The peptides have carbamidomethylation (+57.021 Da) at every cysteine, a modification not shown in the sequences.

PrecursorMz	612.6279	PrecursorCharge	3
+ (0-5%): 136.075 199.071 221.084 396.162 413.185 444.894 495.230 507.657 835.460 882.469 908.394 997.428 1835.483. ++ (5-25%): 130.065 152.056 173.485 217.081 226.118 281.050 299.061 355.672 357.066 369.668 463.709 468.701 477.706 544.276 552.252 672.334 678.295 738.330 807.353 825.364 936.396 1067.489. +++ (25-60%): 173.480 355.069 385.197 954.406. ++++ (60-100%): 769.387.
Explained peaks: y4 = 544.276; y5 = 672.334; y6 = 769.387; y6 2+ = 385.197; y7 = 882.469; b5 = 396.162; b6 = 495.230; b7 = 552.252; b8 = 738.330; b8 2+ = 369.668; b9 = 825.364; b9 2+ = 413.185; b10 = 954.406; b10 2+ = 477.706; b11 = 1067.489; b9-H2O = 807.353; b10-H2O = 936.396; b10-H2O 2+ = 468.701; SE-H2O internal = 199.071; SE internal = 217.081; PQ internal = 226.118; Y immonium = 136.075
Best hit: SGGHGVGWSEIPQYSFK (0.99)
Modified residues: none; Molecular formula: C84H118N22O25; Calculated monoisotopic mass: 1834.8638 Da; Mass error: -1.1 ppm; Matched intensity: 66%; Cleavages seen: 9 of 16; From protein: PsbP C-terminal domain-containing protein (CHLRE_03g198950v5, A8IXU9); Species: Chlamydomonas reinhardtii; Neutral mass: 1834.862 Da; Residues the ladder does not order: S1-G5, Y14-K17

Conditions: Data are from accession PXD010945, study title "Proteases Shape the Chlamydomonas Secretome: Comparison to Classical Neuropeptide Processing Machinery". In terms of species, the sample is from Chlamydomonas reinhardtii. Digest: trypsin. Recorded with HCD fragmentation (instrument: Orbitrap Fusion).